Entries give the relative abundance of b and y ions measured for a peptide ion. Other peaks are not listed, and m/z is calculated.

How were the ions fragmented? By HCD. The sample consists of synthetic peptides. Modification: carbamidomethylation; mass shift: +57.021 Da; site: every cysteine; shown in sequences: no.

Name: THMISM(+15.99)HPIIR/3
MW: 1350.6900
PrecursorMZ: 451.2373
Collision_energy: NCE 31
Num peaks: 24
175.119 116 y1+
239.114 490 b2+
249.674 300 y4++
288.203 87 y2+
318.203 91 y5++
370.154 158 b3+
391.721 22 y6++
401.287 126 y3+
427.686 21 b7++
435.237 116 y7++
483.238 57 b4+
491.779 78 y8++
498.340 999 y4+
532.754 8 b9++
557.299 131 y9++
570.270 30 b5+
625.828 7 y10++
635.399 127 y5+
717.306 30 b6+
782.434 10 y6+
854.365 8 b7+
869.466 72 y7+
982.550 10 y8+
1113.591 3 y9+

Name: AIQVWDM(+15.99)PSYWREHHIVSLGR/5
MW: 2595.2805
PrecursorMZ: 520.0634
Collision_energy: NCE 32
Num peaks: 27
175.119 93 y1+
185.128 321 b2+
232.140 41 y2+
261.161 51 y7+++
313.187 337 b3+
345.224 30 y3+
391.238 334 y7++
412.255 125 b4+
432.257 402 y4+
459.767 84 y8++
518.276 88 y12+++
531.325 728 y5+
579.638 999 y14+++
628.649 105 y15+++
644.409 390 y6+
666.992 101 y16+++
695.379 182 y11++
713.362 81 b6+
729.018 60 y17+++
775.366 33 b12++
776.910 143 y12++
781.468 57 y7+
820.426 222 y13++
868.953 339 y14++
918.527 23 y8+
957.450 70 b8+
999.984 21 y16++

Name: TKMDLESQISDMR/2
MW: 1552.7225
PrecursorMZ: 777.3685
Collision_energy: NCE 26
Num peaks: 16
175.119 191 y1+
230.150 352 b2+
306.159 608 y2+
361.190 170 b3+
476.217 205 b4+
508.218 146 y4+
589.301 181 b5+
718.344 142 b6+
726.845 129 y12++
836.393 418 y7+
933.435 103 b8+
965.436 493 y8+
1078.520 305 y9+
1193.547 396 y10+
1248.578 470 b11+
1324.587 999 y11+

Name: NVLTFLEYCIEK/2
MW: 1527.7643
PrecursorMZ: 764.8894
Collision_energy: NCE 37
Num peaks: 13
147.113 111 y1+
214.119 999 b2+
276.155 154 y2+
327.203 261 b3+
389.239 177 y3+
428.250 55 b4+
549.270 404 y4+
712.333 382 y5+
841.376 262 y6+
954.460 237 y7+
1101.529 208 y8+
1202.576 203 y9+
1315.660 119 y10+

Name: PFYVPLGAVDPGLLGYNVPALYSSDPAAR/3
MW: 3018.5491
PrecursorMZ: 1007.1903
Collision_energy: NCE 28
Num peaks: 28
175.119 51 y1+
245.128 99 b2+
408.192 295 b3+
414.246 284 y4+
507.260 283 b4+
529.273 55 y5+
574.291 281 y11++
616.305 56 y6+
623.825 39 y12++
717.397 46 b6+
774.419 40 b7+
845.456 70 b8+
866.400 204 y8+
944.524 142 b9+
979.484 99 y9+
981.010 46 y19++
1050.521 40 y10+
1059.551 195 b10+
1147.574 999 y11+
1156.604 36 b11+
1213.625 62 b12+
1246.643 55 y12+
1326.709 91 b13+
1360.686 54 y13+
1439.793 44 b14+
1496.815 46 b15+
1580.770 26 y15+
1872.990 24 b18+